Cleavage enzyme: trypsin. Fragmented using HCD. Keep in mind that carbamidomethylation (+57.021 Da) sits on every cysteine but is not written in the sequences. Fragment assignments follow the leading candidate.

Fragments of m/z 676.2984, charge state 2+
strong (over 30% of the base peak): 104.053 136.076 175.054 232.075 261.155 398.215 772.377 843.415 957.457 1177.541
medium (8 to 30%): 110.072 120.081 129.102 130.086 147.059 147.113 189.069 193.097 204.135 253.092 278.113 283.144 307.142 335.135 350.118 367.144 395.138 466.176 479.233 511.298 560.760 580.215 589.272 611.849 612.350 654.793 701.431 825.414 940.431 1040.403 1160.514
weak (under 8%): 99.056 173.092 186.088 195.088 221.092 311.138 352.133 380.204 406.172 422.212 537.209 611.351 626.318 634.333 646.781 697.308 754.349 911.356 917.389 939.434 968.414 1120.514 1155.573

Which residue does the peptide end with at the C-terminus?
Lysine (K).

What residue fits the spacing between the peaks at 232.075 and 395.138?
Gap 163.063: tyrosine (Y), residue mass 163.063.

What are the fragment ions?
y1 = 147.113, y2 = 204.135, y3 = 261.155, y4 = 398.215, y5 = 511.298, y6 = 612.350, y7 = 772.377, y8 = 843.415, y8++ = 422.212, y9 = 957.457, y9++ = 479.233, y10 = 1120.514, y10++ = 560.760, y11 = 1177.541, y11++ = 589.272, b1 = 175.054, b2 = 232.075, b3 = 395.138, b5 = 580.215, y1-H2O = 129.102, y1-NH3 = 130.086, y4-H2O = 380.204, y9-NH3 = 940.431, y11-NH3 = 1160.514, a1 = 147.059, a3 = 367.144, int NA = 186.088, int GY-CO = 193.097, int HG = 195.088, int GY = 221.092, int YN = 278.113, int GYN = 335.135, int GYNA = 406.172, Imm-M = 104.053, Imm-H = 110.072, Imm-Y = 136.076

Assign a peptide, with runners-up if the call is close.
- [Carbamyl]-MGYNACTLHGGK, very high

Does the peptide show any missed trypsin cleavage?
Zero missed sites.

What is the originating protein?
Probable ATP-dependent RNA helicase DDX23 (DDX23, Q9BUQ8), residues 687 to 698.

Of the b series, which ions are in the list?
b1, b2, b3 and b5.

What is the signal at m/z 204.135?
Assignment for m/z 204.135: y2, i.e. the last 2 residues (GK), charge 1+.